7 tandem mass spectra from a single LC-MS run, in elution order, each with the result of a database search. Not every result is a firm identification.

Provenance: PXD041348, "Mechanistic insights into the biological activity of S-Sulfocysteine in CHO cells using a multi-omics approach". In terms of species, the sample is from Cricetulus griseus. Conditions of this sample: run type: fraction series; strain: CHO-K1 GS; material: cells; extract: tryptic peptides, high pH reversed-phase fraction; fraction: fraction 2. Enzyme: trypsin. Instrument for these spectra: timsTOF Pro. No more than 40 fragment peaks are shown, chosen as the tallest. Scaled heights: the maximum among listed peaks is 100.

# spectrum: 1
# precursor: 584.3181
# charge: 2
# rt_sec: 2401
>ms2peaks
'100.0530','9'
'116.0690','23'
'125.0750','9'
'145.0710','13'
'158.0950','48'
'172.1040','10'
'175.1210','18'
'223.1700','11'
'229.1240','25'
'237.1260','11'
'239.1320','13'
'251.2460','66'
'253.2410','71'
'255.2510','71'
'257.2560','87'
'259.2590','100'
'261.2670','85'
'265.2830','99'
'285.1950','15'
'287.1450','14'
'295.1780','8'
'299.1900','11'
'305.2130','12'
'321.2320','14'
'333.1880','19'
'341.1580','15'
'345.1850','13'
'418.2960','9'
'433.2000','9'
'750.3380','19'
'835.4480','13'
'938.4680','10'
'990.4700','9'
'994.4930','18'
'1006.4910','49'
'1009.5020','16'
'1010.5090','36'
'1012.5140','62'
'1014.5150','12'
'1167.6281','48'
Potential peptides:
1. [TMTpro]-IGGSTDTGR: probable, 90%
Molecular formula: C41[13C]7H83N13[15N]2O18 | Theoretical neutral mass: 1166.6216 Da | Precursor error: +0.0 ppm | Cleavages seen: 3 of 8 | Precursor neutral mass: 1166.622 Da
What each peak is: 158.0950 [y1-NH3]; 1167.6281 [p]; 750.3380 [y8]; 333.1880 [y3]; 175.1210 [y1]; 835.4480 [b6]; 305.2130 [whole tag]; 418.2960 [b1]

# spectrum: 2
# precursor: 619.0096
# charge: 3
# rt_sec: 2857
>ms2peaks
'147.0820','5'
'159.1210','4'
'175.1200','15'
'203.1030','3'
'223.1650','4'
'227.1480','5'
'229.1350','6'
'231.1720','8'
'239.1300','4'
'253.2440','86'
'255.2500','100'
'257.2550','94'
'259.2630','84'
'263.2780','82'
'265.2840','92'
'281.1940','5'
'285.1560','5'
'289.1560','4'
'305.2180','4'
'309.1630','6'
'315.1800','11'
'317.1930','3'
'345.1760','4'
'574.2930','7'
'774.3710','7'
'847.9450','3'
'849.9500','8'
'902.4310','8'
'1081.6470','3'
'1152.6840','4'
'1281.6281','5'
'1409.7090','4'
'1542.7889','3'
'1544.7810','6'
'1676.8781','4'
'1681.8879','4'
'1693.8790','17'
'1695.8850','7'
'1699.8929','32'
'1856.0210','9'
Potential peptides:
1. [TMTpro]-SK[TMTpro]EQAEQEAAR: probable, 90%
Molecular formula: C65[13C]14H133N19[15N]4O27 | Theoretical neutral mass: 1854.0092 Da | Precursor error: -1.2 ppm | Cleavages seen: 6 of 10 | Precursor neutral mass: 1854.007 Da
What each peak is: 175.1200 [y1]; 902.4310 [y8]; 574.2930 [y5]; 774.3710 [y7]; 1152.6840 [b5]; 317.1930 [y3]; 1081.6470 [b4]

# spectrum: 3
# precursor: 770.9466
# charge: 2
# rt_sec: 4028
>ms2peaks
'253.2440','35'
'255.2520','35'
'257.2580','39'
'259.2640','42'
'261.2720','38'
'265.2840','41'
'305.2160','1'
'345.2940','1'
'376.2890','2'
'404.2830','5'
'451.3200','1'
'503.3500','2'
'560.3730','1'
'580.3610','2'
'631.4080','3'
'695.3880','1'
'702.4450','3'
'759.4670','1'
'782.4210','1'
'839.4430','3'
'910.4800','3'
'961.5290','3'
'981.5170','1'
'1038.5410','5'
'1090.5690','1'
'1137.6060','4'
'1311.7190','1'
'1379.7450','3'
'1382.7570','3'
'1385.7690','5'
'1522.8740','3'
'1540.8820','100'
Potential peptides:
1. [TMTpro]-VVGAAGSDEK[TMTpro]: probable, 90%
Molecular formula: C54[13C]14H115N13[15N]4O22 | Theoretical neutral mass: 1539.8754 Da | Precursor error: +2.1 ppm | Cleavages seen: 9 of 9 | Precursor neutral mass: 1539.879 Da
What each peak is: 1540.8820 [p]; 404.2830 [b1]; 1038.5410 [y8]; 1137.6060 [y9]; 910.4800 [y6]; 839.4430 [y5]; 631.4080 [b4]; 702.4450 [b5]; 961.5290 [b8]; 503.3500 [b2]; 580.3610 [y2]; 376.2890 [a1]; 759.4670 [b6]; 782.4210 [y4]; 981.5170 [y7]; 560.3730 [b3]; 451.3200 [y1]; 1090.5690 [b9]; 305.2160 [whole tag]; 695.3880 [y3]

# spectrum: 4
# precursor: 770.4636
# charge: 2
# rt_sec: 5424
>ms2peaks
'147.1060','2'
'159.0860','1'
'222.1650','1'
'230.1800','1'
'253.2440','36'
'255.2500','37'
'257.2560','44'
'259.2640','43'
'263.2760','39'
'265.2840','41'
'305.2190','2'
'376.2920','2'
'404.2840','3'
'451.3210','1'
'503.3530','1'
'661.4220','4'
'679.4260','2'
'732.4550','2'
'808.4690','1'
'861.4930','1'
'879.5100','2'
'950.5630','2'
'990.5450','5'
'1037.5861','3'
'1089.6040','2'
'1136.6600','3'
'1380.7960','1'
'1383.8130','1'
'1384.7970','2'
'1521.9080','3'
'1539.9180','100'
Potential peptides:
1. [TMTpro]-VVSAAEEVK[TMTpro]: probable, 90%
Molecular formula: C56[13C]14H120N12[15N]4O21 | Theoretical neutral mass: 1538.9165 Da | Precursor error: -2.5 ppm | Cleavages seen: 8 of 8 | Precursor neutral mass: 1538.913 Da
What each peak is: 1539.9180 [p]; 990.5450 [b7]; 661.4220 [b4]; 1136.6600 [y8]; 404.2840 [b1]; 1037.5861 [y7]; 879.5100 [y5]; 950.5630 [y6]; 679.4260 [y3]; 376.2920 [a1]; 732.4550 [b5]; 1089.6040 [b8]; 861.4930 [b6]; 503.3530 [b2]; 808.4690 [y4]; 451.3210 [y1]

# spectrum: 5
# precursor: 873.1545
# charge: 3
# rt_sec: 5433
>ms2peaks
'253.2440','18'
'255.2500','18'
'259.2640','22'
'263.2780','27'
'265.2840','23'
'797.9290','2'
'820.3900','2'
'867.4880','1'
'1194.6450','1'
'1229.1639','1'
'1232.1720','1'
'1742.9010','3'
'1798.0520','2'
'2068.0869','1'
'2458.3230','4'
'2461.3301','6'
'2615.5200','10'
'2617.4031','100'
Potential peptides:
1. [TMTpro]-EAAEDGGK[TMTpro]LDVGSTEVK[TMTpro]: uncertain, 60%
Precursor neutral mass: 2616.442 Da
What each peak is: 1798.0520 [y12]; 820.3900 [b5]; 797.9290 [b10^2]; 867.4880 [p-NH3^3]; 2068.0869 [b15]

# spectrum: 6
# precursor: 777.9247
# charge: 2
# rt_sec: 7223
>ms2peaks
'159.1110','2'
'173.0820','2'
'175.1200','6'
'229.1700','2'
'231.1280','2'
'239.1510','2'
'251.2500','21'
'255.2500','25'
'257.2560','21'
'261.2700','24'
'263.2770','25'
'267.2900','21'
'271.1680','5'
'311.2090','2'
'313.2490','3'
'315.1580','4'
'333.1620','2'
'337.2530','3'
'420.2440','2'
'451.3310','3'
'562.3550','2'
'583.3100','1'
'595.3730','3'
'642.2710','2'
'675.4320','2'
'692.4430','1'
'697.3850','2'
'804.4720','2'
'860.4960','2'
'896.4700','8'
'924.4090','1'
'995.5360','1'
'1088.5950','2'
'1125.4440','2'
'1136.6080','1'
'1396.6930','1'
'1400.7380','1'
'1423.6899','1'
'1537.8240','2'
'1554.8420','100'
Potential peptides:
1. [TMTpro]-DYLSVAQDALR: probable, 90%
Molecular formula: C62[13C]7H112N16[15N]2O22 | Theoretical neutral mass: 1553.8374 Da | Precursor error: -1.6 ppm | Cleavages seen: 3 of 10 | Precursor neutral mass: 1553.835 Da
What each peak is: 1554.8420 [p]; 175.1200 [y1]; 420.2440 [b1]; 583.3100 [b2]

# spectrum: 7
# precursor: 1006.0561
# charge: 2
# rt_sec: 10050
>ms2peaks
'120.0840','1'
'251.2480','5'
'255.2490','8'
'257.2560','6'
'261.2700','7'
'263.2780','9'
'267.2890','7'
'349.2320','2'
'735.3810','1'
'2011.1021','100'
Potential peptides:
1. [TMTpro]-VSEDVVFTDINSILR: uncertain, 60%
Precursor neutral mass: 2010.098 Da
What each peak is: 2011.1021 [p]; 735.3810 [b4]